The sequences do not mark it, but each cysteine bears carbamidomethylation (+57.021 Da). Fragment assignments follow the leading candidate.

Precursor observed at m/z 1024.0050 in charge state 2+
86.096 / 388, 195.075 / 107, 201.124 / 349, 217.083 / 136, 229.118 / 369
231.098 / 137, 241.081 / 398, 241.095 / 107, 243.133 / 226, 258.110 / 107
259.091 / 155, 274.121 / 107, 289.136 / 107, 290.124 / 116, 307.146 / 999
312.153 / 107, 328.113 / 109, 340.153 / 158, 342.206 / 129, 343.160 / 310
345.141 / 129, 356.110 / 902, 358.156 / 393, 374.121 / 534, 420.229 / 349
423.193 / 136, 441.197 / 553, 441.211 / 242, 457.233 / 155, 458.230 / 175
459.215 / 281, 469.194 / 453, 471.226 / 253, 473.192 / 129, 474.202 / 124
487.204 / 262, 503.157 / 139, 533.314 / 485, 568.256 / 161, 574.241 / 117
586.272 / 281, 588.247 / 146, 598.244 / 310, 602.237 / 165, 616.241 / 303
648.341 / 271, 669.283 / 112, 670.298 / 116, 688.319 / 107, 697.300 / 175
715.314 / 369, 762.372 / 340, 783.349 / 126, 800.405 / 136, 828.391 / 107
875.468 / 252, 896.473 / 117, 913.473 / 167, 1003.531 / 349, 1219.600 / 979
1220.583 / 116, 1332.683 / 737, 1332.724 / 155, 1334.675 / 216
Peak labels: 307.146: y2 +CK; 420.229: y3 +I; 533.314: y4 +L; 648.341: y5 +D; 762.372: y6 +N; 875.468: y7 +I; 1003.531: y8 +Q; 1219.600: y10 +SE; 1332.683: y11 +L; 259.091: b2 +EE; 374.121: b3 +D; 487.204: b4 +I; 616.241: b5 +E; 715.314: b6 +V; 828.391: b7 +L; 289.136: y2-H2O; 241.081: b2-H2O; 356.110: b3-H2O; 469.194: b4-H2O; 598.244: b5-H2O; 697.300: b6-H2O; 231.098: a2; 459.215: a4; 588.247: a5; 800.405: a7; 201.124: int. LS; 217.083: int. SE; 229.118: int. DI; 243.133: int. IE; 258.110: int. EQ; 274.121: int. IC; 340.153: int. EDI-H2O; 342.206: int. IEV; 343.160: int. IND; 345.141: int. SEQ; 358.156: int. EDI; 457.233: int. DIEV; 458.230: int. LSEQ; 471.226: int. QIND; 86.096: L/I immonium; 1220.583: y10 isotope
First choice: EEDIEVLSEQINDLICK
P(correct): 99%
Not ruled out: n/a
Mods: only the fixed ones
Elemental formula: C86H143N21O34S
Theoretical neutral mass: 2045.9827 Da
Precursor neutral mass: 2045.995 Da
Specificity: one end was not made by the enzyme
Stretches of unproven order: S8-E9, C16-K17

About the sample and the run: Material from Schistosoma haematobium was analysed. Sample details: run type: fraction series; strain: Egyptian strain; extract: OFFGEL fraction, trypsin digest; fraction: 4. Enzyme used for proteolysis: trypsin. Note that the instrument was TripleTOF 5600.